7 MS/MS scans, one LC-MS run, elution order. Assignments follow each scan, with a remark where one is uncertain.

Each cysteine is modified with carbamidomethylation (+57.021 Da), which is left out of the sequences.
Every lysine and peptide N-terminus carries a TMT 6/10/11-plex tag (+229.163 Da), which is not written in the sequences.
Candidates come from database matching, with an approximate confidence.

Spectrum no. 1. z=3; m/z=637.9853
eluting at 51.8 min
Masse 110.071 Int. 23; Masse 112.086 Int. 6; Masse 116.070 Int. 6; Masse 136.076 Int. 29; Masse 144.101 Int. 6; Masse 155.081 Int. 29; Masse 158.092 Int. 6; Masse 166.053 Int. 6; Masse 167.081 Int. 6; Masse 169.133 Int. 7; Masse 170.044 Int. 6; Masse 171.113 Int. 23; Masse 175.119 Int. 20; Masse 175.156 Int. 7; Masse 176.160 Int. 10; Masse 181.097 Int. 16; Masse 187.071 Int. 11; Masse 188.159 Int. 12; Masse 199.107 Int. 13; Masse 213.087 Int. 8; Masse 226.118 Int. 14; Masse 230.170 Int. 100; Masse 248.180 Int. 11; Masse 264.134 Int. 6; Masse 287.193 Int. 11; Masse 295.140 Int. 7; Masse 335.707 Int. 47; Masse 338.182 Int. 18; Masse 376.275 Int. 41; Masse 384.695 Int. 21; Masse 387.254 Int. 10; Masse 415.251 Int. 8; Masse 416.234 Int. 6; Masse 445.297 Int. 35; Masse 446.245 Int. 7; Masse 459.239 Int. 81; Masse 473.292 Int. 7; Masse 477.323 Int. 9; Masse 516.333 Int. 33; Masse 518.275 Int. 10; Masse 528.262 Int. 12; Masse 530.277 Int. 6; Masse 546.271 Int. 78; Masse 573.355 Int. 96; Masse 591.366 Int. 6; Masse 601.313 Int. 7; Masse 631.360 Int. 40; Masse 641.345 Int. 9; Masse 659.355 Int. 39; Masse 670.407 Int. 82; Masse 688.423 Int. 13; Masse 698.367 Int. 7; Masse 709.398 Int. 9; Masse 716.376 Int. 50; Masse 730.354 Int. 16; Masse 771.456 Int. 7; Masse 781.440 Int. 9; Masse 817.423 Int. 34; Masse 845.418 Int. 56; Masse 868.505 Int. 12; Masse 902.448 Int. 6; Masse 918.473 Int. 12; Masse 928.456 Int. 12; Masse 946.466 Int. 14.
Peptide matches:
- GGDSIGETPTPGAS[+79.9663]K (prob. 0.99)
Explained peaks: 155.081 int. PG, 171.113 int. IG, 181.097 int. TP-H2O, 187.071 int. GE, 199.107 int. TP, 226.118 int. PGA, 230.170 cleaved tag, 287.193 b1, 335.707 y5-H3PO4++, 376.275 y1, 384.695 y5++, 445.297 y2-H3PO4, 459.239 b3, 516.333 y3-H3PO4, 518.275 a4, 528.262 b4-H2O, 546.271 b4, 573.355 y4-H3PO4, 631.360 a5, 641.345 b5-H2O, 659.355 b5, 670.407 y5-H3PO4, 698.367 b6-H2O, 716.376 b6, 771.456 y6-H3PO4, 817.423 a7, 845.418 b7, 868.505 y7-H3PO4, 918.473 a8, 928.456 b8-H2O, 946.466 b8

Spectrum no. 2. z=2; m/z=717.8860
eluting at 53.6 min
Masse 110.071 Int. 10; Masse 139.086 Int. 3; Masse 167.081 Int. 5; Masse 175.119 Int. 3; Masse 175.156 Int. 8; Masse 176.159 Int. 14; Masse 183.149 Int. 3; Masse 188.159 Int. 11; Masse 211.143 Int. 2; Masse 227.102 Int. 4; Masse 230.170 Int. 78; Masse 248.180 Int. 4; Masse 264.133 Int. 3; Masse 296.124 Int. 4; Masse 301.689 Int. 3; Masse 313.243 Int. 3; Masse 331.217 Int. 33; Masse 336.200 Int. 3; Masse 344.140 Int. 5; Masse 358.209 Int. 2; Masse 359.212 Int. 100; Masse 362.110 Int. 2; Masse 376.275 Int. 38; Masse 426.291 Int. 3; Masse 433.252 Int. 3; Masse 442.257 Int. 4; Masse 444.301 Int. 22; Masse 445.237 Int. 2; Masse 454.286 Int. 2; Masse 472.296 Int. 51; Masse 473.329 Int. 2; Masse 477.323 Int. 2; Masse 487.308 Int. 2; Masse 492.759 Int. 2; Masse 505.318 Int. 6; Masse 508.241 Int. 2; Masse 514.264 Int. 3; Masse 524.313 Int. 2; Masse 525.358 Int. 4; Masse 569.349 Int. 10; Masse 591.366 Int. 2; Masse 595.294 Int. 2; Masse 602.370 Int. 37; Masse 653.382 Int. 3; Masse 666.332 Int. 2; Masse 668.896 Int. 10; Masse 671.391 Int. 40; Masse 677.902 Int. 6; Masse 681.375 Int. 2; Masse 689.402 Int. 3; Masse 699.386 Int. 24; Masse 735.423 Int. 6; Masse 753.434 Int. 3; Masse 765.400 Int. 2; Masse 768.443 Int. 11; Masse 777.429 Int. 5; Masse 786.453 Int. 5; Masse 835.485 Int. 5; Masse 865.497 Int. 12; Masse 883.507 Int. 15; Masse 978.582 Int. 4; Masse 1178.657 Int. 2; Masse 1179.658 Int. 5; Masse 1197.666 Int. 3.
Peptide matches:
- ELPPS[+79.9663]PEK (prob. 0.99)
Explained peaks: 183.149 int. LP-CO, 211.143 int. LP, 227.102 int. PE, 230.170 cleaved tag, 331.217 a1, 336.200 y4-H3PO4++, 359.212 b1, 362.110 int. PPS[+79.9663], 376.275 y1, 433.252 y6-H3PO4++, 444.301 a2, 454.286 b2-H2O, 472.296 b2, 487.308 y2-H2O, 505.318 y2, 569.349 b3, 602.370 y3, 668.896 p-H3PO4++, 671.391 y4-H3PO4, 735.423 b5-H3PO4, 768.443 y5-H3PO4, 865.497 y6-H3PO4, 978.582 y7-H3PO4

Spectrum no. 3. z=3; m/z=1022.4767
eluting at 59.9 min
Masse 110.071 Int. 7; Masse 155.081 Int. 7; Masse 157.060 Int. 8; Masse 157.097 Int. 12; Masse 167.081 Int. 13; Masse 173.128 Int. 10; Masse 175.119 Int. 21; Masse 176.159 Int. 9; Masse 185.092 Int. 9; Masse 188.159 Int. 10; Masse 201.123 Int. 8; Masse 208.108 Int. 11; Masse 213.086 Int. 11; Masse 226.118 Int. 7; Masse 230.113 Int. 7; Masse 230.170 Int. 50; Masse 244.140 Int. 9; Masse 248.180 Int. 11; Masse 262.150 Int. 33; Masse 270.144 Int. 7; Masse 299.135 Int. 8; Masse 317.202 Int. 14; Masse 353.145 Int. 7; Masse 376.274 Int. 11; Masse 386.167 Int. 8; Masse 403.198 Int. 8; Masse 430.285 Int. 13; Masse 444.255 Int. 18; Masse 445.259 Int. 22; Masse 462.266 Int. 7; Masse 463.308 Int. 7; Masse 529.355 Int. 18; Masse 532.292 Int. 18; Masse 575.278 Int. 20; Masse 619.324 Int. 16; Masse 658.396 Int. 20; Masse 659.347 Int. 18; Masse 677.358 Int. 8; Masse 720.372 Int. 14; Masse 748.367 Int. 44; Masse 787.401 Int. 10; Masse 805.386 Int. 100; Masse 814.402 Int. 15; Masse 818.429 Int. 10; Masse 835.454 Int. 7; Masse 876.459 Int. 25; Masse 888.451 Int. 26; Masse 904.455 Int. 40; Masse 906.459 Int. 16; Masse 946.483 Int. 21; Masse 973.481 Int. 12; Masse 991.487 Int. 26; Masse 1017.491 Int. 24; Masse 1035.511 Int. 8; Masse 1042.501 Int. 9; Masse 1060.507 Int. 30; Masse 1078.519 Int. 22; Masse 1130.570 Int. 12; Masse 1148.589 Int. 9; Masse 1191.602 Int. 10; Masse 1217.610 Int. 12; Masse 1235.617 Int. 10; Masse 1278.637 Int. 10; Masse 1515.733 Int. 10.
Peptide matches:
- SQSSEGVSSLSSS[+79.9663]PSNSLETQSQSLSR (prob. 0.45)
- SQSSEGVSSLSSSPS[+79.9663]NSLETQSQSLSR (prob. 0.15)
- SQSSEGVSSLSSSPSNS[+79.9663]LETQSQSLSR (prob. 0.15)
- SQSSEGVSSLSS[+79.9663]SPSNSLETQSQSLSR (prob. 0.10)
- something else (prob. 0.15)
Too few site-determining ions to place the modification firmly.
Explained peaks (best match): 157.097 int. GV, 167.081 int. PS-H2O, 173.128 int. SL-CO, 175.119 y1, 185.092 int. PS, 201.123 int. SL, 230.113 int. TQ, 230.170 cleaved tag, 244.140 y2-H2O, 262.150 y2, 299.135 int. PSN, 317.202 b1, 386.167 int. PSNS, 444.255 y4-H2O, 445.259 b2, 462.266 y4, 532.292 b3, 619.324 b4, 659.347 y6-H2O, 677.358 y6, 720.372 a5, 748.367 b5, 787.401 y7-H2O, 805.386 b6, 876.459 a7, 888.451 y8-H2O, 904.455 b7, 906.459 y8, 973.481 b8-H2O, 991.487 b8, 1017.491 y9-H2O, 1035.511 y9, 1060.507 b9-H2O, 1078.519 b9, 1130.570 y10-H2O, 1148.589 y10, 1191.602 b10, 1217.610 y11-H2O, 1235.617 y11, 1278.637 b11, 1515.733 y14-H2O

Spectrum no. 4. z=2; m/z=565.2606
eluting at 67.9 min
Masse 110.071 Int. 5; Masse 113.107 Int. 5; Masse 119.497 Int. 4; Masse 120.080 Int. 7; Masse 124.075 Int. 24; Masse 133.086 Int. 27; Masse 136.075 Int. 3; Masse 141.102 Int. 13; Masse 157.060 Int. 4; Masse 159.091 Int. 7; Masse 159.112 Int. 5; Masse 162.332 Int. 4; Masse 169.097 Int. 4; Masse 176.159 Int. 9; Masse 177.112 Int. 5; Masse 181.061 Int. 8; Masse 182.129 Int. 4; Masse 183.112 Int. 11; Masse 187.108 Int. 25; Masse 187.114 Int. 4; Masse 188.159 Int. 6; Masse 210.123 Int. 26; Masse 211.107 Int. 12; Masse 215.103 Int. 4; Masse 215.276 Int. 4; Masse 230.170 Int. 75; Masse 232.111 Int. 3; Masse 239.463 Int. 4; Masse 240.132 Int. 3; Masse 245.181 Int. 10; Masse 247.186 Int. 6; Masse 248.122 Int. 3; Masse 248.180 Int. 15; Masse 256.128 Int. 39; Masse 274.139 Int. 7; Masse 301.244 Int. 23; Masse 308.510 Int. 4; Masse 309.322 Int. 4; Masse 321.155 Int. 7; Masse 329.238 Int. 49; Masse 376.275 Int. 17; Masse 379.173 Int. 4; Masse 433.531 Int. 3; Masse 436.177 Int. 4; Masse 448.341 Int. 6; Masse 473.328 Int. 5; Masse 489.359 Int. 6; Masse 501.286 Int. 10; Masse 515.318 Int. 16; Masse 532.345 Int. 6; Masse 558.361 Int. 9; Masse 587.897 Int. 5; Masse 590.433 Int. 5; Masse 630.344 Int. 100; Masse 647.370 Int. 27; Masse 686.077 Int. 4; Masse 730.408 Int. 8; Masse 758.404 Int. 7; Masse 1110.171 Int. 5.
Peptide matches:
- VWDQSS[+79.9663]V (prob. 0.75)
- VWDQS[+79.9663]SV (prob. 0.20)
Too few site-determining ions to place the modification firmly.
Explained peaks (best match): 159.091 W immonium, 187.108 y2-H3PO4, 230.170 cleaved tag, 274.139 y3-H3PO4, 301.244 a1, 329.238 b1, 515.318 b2, 630.344 b3, 730.408 a4, 758.404 b4

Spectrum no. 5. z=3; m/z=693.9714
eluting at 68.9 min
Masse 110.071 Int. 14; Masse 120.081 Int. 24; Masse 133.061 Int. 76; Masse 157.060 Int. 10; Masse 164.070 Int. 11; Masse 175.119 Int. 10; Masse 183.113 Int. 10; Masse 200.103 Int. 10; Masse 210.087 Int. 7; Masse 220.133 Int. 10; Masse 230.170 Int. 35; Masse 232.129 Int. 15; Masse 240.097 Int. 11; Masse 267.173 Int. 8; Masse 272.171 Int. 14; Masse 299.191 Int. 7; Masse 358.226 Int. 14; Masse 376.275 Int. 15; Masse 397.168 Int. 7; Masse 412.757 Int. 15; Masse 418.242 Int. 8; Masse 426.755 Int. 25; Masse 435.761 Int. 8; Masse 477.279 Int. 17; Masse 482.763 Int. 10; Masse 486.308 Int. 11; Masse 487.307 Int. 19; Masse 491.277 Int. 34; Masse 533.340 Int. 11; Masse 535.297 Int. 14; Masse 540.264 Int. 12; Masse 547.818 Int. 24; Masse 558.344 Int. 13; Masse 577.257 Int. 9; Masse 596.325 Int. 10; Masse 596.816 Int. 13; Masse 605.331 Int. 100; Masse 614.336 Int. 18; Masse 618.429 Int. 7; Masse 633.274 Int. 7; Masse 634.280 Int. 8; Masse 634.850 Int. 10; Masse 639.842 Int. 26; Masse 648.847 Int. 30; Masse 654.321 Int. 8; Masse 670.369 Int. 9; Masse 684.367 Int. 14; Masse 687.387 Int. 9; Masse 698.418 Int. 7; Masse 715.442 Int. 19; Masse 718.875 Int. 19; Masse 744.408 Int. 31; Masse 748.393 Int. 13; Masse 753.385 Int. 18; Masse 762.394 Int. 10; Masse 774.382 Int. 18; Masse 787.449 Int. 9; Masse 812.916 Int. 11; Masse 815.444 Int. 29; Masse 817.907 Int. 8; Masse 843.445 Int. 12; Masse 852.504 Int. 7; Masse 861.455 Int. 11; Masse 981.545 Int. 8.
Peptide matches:
- FRIS[+79.9663]HELDSASS[+79.9663]EVN (prob. 0.55)
- FRIS[+79.9663]HELDSAS[+79.9663]SEVN (prob. 0.45)
Too few site-determining ions to place the modification firmly.
Explained peaks (best match): 110.071 H immonium, 120.081 F immonium, 133.061 y1, 230.170 cleaved tag, 232.129 y2, 267.173 b2++, 358.226 b4-H3PO4++, 426.755 b5-H3PO4++, 491.277 b6-H3PO4++, 533.340 b2, 540.264 b6++, 547.818 b7-H3PO4++, 605.331 b8-H3PO4++, 618.429 a3, 648.847 b9-H3PO4++, 654.321 b8++, 684.367 b10-H3PO4++, 715.442 b4-H3PO4, 852.504 b5-H3PO4, 981.545 b6-H3PO4

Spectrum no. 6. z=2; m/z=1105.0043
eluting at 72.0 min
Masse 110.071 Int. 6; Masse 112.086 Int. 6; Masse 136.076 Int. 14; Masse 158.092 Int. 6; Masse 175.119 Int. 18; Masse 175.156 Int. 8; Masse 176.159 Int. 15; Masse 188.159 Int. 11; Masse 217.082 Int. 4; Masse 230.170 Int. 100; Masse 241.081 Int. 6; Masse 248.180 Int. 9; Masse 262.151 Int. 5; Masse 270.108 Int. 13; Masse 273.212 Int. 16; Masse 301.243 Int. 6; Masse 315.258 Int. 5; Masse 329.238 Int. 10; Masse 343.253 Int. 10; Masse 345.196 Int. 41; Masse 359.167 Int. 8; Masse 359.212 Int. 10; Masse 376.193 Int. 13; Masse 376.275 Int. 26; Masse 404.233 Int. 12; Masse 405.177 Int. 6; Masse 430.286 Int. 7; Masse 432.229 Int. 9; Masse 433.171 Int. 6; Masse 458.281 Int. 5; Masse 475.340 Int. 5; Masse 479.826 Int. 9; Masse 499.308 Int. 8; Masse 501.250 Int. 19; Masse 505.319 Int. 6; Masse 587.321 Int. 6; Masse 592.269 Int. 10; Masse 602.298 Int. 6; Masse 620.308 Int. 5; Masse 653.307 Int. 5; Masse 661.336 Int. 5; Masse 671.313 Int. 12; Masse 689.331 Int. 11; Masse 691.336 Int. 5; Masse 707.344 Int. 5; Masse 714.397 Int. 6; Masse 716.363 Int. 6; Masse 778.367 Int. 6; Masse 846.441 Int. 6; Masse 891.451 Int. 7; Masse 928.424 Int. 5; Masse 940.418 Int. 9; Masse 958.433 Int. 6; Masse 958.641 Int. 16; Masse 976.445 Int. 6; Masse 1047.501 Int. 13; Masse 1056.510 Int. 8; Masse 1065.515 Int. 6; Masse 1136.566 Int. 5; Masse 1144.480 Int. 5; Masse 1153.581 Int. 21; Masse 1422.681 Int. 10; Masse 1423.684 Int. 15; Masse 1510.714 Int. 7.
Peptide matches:
- DSSTS[+79.9663]PGDYVLSVSENSR (prob. 0.85)
- something else (prob. 0.15)
Explained peaks: 112.086 R-NH3 immonium, 136.076 Y immonium, 158.092 y1-NH3, 175.119 y1, 230.170 cleaved tag, 262.151 y2, 270.108 int. PGD, 345.196 b1, 359.167 y3-NH3, 376.193 y3, 404.233 a2, 432.229 b2, 433.171 int. PGDY, 501.250 b3-H2O, 592.269 y5, 602.298 b4-H2O, 620.308 b4, 689.331 b5-H3PO4, 691.336 y6, 778.367 y7, 891.451 y8, 958.433 b8-H3PO4, 1136.566 y10-NH3, 1153.581 y10, 1422.681 y13, 1423.684 y13 M+1

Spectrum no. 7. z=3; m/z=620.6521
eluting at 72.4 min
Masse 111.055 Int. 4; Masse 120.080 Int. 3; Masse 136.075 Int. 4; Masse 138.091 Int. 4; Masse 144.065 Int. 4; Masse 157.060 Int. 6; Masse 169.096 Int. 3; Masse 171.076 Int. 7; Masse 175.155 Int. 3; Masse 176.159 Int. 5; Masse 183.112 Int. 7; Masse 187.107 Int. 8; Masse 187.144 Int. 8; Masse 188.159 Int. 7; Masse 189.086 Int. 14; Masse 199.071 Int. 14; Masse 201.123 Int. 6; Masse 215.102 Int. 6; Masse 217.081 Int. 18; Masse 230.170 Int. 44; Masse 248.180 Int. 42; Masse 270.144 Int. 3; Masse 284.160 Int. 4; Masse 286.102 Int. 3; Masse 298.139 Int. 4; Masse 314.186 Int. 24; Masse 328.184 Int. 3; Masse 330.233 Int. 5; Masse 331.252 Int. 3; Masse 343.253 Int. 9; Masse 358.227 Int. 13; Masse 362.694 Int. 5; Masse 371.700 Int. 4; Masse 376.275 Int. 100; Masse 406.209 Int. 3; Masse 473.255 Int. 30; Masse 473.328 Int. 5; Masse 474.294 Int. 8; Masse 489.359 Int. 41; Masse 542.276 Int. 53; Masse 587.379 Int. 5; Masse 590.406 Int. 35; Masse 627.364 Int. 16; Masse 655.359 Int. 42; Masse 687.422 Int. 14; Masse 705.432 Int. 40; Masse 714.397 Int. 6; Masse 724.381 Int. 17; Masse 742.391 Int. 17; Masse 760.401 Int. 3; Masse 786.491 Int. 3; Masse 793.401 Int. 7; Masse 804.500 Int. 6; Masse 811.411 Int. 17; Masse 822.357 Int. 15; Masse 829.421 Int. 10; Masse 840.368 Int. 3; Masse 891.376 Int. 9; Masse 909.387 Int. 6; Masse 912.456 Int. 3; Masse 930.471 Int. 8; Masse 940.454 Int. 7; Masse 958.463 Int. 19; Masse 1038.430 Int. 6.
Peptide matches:
- QDS[+79.9663]LSSEVDTLK (prob. 0.99)
Explained peaks: 183.112 int. LS-H2O, 187.107 int. VD-CO, 189.086 int. SE-CO, 199.071 int. SE-H2O, 201.123 int. LS, 215.102 int. VD, 217.081 int. SE, 230.170 cleaved tag, 330.233 a1, 358.227 b1, 376.275 y1, 473.255 b2, 489.359 y2, 542.276 b3-H3PO4, 590.406 y3, 655.359 b4-H3PO4, 687.422 y4-H2O, 705.432 y4, 742.391 b5-H3PO4, 786.491 y5-H2O, 804.500 y5, 822.357 b5-H2O, 829.421 b6-H3PO4, 840.368 b5, 909.387 b6-H2O, 930.471 p++, 958.463 b7-H3PO4, 1038.430 b7-H2O

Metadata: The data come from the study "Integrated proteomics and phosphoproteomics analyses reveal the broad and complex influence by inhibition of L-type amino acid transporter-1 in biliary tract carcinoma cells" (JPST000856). The origin of the sample is Homo sapiens. Sample conditions: strain: KKU-100; material: biliary tract cancer cells; extract: IMAC phosphopeptide enrichment. The proteins were cleaved with trypsin. The measurements were made on Q Exactive.